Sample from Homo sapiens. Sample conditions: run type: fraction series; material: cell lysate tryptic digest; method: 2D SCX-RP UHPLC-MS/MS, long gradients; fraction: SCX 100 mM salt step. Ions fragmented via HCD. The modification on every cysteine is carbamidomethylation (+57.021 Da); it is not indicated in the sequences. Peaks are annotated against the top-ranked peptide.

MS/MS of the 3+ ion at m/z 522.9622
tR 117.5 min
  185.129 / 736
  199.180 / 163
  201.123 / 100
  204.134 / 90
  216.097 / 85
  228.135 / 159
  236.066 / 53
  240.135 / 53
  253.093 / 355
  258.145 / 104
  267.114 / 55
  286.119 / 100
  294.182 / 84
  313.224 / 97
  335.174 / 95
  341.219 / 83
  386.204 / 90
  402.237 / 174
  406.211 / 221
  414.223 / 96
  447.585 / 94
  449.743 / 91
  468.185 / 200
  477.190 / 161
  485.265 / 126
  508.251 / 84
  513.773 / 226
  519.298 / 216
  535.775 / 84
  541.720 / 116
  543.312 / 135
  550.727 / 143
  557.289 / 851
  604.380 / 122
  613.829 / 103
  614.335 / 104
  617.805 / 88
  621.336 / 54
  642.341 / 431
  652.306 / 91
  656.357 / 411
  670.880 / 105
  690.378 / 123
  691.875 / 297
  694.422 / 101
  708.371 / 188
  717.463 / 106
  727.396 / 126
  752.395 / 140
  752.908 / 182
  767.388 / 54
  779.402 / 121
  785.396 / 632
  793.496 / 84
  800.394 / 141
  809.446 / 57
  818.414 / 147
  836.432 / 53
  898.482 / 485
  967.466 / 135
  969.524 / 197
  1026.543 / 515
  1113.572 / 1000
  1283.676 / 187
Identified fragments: 335.174 -> y3 +GMK; 406.211 -> y4 +A; 519.298 -> y5 +L; 656.357 -> y6 +H; 785.396 -> y7 +Q[Deamidated]; 898.482 -> y8 +I; 449.743 -> y8²⁺; 969.524 -> y9 +A; 485.265 -> y9²⁺; 1026.543 -> y10 +G; 513.773 -> y10²⁺; 1113.572 -> y11 +S; 557.289 -> y11²⁺; 613.829 -> y12²⁺ +I; 1283.676 -> y13 +G; 642.341 -> y13²⁺; 691.875 -> y14²⁺ +V; 727.396 -> y15²⁺ +A; 185.129 -> b2 +IA; 341.219 -> b4 +VG; 313.224 -> a4; 201.123 -> int IS; 216.097 -> int SGA; 228.135 -> int AVG; 240.135 -> int GIS-H2O; 258.145 -> int GIS; 614.335 -> y12²⁺ iso1
Proposed peptide: IAVGISGAIQ[Deamidated]HLAGMK (prob. 99%)
Modifications: deamidation on Q10
Theoretical neutral mass: 1565.8599 Da
Explained intensity: 64%
Source protein: Electron transfer flavoprotein subunit alpha, mitochondrial (ETFA, P13804)
Residues: 276-291
Taxon: Homo sapiens
Precursor neutral mass: 1565.865 Da